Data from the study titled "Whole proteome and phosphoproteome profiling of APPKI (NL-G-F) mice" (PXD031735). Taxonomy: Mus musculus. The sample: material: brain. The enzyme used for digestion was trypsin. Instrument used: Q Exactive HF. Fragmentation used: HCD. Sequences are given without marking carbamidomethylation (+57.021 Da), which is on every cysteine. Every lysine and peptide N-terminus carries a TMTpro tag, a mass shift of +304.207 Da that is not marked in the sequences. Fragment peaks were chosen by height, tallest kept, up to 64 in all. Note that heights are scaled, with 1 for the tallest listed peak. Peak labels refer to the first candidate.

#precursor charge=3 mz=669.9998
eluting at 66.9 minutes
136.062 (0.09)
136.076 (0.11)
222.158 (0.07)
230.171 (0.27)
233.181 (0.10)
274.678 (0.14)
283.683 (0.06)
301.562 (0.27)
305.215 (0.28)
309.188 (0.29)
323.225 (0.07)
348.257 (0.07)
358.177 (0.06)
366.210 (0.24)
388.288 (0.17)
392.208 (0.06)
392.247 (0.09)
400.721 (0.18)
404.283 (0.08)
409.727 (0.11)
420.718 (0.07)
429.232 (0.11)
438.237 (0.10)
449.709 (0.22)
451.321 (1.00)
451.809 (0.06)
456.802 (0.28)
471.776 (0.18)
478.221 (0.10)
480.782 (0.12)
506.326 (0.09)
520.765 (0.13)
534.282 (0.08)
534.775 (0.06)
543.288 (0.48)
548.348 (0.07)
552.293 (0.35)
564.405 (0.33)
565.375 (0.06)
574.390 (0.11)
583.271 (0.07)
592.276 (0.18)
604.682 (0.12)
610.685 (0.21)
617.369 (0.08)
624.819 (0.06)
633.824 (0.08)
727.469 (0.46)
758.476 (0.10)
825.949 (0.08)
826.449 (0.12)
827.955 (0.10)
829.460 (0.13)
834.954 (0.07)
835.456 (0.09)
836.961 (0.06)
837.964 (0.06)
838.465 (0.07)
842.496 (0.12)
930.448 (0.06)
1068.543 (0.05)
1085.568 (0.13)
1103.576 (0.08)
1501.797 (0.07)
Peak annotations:
451.321: y1+ +K
564.405: y2+ +I
727.469: y3+ +Y
842.496: y4+ +D
392.247: b1+ +S
548.348: b2+ +R
274.678: b2++
358.177: b3++ +S(ph)
617.369: b3-H3PO4+
309.188: b3-H3PO4++
366.210: b4-H3PO4++
449.709: b5-H3PO4++
478.221: b6-H3PO4++
592.276: b8-H3PO4++
136.076: Imm-Y
305.215: tag ion
Candidates, best first: {"SRS(ph)NS(ph)GLDYIK": "99%"}
Chemical formula: C68[13C]14H138N18[15N]4O31P2 | Calculated mass: 2006.9725 Da | Precursor mass error: +2.5 ppm | Intensity explained: 40% | Species: Mus musculus